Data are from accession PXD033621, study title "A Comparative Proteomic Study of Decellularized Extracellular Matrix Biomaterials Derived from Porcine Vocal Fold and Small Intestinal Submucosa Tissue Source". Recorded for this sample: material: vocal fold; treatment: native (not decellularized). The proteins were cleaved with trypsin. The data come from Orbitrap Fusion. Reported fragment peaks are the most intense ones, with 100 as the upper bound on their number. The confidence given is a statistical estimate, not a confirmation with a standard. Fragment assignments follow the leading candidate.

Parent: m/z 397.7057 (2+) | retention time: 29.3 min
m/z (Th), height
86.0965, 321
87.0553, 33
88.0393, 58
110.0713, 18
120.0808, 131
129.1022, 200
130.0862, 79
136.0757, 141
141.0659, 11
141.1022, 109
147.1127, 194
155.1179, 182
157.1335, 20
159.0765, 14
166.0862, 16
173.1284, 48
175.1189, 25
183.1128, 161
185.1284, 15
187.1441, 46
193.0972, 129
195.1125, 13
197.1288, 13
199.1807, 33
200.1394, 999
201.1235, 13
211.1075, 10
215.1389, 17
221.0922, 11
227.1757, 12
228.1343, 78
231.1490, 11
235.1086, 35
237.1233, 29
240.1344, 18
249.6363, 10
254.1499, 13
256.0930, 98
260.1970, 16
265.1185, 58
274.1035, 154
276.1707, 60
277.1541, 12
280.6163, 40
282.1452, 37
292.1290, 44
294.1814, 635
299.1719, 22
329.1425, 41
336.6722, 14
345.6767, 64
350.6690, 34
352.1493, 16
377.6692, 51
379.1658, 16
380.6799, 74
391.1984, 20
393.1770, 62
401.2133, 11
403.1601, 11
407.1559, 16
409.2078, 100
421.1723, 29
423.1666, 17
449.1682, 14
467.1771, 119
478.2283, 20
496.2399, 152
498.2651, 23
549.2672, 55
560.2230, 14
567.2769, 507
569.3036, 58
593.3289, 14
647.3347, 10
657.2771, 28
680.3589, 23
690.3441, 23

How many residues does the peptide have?
Number of residues: 7.

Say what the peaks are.
86.10 imm(L/I), 87.06 a1, 88.04 imm(D), 120.08 imm(F), 129.10 y1-18, 130.09 y1-17, 141.07 internal-AS-18, 147.11 y1, 157.13 internal-IA-28, 159.08 internal-AS, 185.13 internal-IA, 200.14 a2, 211.11 b2-17, 228.13 b2, 256.09 internal-ASD-18, 274.10 internal-ASD, 276.17 y2-18, 277.15 y2-17, 282.15 b3-17, 294.18 y2, 299.17 b3, 391.20 y3-18, 409.21 y3, 421.17 internal-ASDF, 478.23 y4-18, 496.24 y4, 549.27 y5-18, 567.28 y5, 680.36 y6

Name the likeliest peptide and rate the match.
NIASDFK
Reliability: firm, 99%

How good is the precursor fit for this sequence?
Taking 397.7058 as the calculated m/z, the error equals -0.2 ppm.

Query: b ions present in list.
b2 and b3.

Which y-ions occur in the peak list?
y1, y2, y3, y4, y5 and y6.

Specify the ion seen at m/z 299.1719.
Ion: b3. m/z: 299.1719. Corresponds to the first 3 residues (NIA), charge 1+.